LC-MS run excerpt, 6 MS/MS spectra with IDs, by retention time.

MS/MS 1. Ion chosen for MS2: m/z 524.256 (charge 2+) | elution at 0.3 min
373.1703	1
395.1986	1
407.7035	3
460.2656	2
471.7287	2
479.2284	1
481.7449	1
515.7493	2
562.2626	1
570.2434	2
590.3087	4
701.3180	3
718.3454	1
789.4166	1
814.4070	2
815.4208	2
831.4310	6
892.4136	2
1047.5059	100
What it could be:
* SELEEERR - strong, 90%
Fragment matches:
460.2656: y3
718.3454: y5
831.4310: y6
701.3180: y5-NH3
814.4070: y6-NH3
407.7035: y6-NH3^2
471.7287: y7-H2O^2
570.2434: b5-H2O
515.7493: p-NH3^2
1047.5059: p

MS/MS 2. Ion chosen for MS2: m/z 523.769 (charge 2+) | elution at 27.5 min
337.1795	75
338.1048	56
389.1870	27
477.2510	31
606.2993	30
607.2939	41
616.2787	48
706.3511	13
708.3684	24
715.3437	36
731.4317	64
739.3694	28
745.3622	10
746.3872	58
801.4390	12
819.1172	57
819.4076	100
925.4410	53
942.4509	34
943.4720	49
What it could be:
* NLNVEMQAK - strong, 90%
Fragment matches:
477.2510: y4
606.2993: y5
819.4076: y7

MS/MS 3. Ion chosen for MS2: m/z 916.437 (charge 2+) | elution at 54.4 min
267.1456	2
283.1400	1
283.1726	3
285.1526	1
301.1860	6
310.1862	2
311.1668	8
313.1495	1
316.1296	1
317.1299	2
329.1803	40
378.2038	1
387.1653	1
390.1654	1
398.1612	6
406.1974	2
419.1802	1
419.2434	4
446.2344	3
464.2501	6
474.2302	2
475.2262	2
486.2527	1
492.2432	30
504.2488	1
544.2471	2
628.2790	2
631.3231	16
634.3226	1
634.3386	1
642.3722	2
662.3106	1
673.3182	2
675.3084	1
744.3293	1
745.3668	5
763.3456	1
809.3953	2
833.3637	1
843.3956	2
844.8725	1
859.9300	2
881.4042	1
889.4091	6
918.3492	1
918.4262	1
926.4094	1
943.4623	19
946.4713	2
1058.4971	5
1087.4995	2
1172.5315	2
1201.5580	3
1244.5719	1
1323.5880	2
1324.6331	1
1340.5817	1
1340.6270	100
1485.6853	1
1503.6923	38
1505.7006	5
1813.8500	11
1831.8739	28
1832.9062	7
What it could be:
* NTLYPANDPTNPDLMR - very strong, 99%
Fragment matches:
419.2434: y3
631.3231: y5
745.3668: y6
943.4623: y8
1058.4971: y9
1172.5315: y10
1340.6270: y12
1503.6923: y13
329.1803: b3
492.2432: b4
889.4091: b8
1087.4995: b10
1201.5580: b11
1323.5880: y12-NH3
662.3106: y12-NH3^2
1485.6853: y13-H2O
311.1668: b3-H2O
474.2302: b4-H2O
475.2262: b4-NH3
301.1860: a3
464.2501: a4
1831.8739: p
283.1400: PAN internal
313.1495: PTN internal
378.2038: TLY internal

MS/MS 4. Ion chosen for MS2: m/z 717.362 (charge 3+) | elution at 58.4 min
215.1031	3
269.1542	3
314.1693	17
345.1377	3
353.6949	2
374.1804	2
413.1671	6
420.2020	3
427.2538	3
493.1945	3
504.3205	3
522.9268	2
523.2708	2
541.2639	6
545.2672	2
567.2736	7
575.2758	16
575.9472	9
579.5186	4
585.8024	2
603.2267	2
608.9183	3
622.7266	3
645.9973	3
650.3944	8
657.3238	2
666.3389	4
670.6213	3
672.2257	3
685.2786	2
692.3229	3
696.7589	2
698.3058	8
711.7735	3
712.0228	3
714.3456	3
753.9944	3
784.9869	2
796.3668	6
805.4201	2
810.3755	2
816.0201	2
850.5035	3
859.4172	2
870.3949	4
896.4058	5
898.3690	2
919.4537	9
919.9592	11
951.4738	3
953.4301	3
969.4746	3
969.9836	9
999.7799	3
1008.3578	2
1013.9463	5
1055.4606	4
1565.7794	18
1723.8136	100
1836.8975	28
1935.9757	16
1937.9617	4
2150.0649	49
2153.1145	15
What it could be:
* DVVLPAEDKKEEVMFMNR - strong, 90%
Fragment matches:
420.2020: y3
567.2736: y4
698.3058: y5
1055.4606: y8
1723.8136: y14
1836.8975: y15
1935.9757: y16
645.9973: y16^3
215.1031: b2
314.1693: b3
427.2538: b4
1565.7794: b14-H2O
2150.0649: p
413.1671: PAED internal
541.2639: PAEDK internal

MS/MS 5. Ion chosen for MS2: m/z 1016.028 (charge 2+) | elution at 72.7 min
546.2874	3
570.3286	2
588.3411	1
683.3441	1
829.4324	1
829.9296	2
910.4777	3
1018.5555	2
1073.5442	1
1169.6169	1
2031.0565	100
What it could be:
* YPITLQELYNIHGVGEGK - strong, 90%
Fragment matches:
546.2874: y6
683.3441: y7
910.4777: y9
1073.5442: y10
829.4324: y15^2
588.3411: b5
1169.6169: y11-NH3
570.3286: b5-H2O
2031.0565: p
829.9296: y15^2 isotope

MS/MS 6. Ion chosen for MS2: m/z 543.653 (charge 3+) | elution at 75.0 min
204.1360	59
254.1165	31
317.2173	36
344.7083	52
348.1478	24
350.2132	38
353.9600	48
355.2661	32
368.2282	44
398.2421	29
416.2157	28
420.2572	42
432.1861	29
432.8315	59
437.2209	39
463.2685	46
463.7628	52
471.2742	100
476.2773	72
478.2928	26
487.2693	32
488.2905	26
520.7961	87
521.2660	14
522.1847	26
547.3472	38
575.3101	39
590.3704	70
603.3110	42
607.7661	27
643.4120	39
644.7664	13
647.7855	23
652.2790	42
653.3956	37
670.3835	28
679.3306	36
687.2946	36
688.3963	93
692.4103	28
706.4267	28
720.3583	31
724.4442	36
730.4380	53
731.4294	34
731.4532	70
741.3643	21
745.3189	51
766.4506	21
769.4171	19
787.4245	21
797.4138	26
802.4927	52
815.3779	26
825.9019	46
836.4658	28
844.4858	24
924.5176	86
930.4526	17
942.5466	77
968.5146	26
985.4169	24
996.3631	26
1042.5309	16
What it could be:
* IKLAFDPNSVLNIGK - very strong, 99%
Fragment matches:
204.1360: y2
317.2173: y3
643.4120: y6
730.4380: y7
844.4858: y8
471.2742: y9^2
355.2661: b3
688.3963: b6
344.7083: b6^2
924.5176: y9-NH3
670.3835: b6-H2O
968.5146: b9-H2O

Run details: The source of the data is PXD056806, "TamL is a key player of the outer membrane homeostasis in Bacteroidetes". Derived from Flavobacterium johnsoniae. Conditions of this sample: medium: CYE medium. Proteins were digested with trypsin. Recorded on timsTOF Pro.